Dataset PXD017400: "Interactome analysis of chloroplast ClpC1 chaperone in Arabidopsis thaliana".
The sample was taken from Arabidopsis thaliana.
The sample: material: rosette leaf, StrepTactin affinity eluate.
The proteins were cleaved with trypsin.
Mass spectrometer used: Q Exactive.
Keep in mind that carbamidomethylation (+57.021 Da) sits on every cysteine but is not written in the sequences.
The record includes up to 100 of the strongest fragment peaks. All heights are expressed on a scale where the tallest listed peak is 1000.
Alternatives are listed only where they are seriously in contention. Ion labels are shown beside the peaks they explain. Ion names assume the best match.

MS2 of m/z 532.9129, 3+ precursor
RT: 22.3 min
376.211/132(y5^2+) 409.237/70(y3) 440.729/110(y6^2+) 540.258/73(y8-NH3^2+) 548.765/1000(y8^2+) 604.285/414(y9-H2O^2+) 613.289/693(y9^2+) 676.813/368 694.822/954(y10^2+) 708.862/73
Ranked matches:
* (-17.03)-QPYESEEWRHPR [0.99]
Explained intensity: 89%; Bond coverage: 6 of 11; Measured neutral mass: 1595.717 Da; Order not shown by the fragments: Q1-P2, S5-E6, W8-R9, H10-R12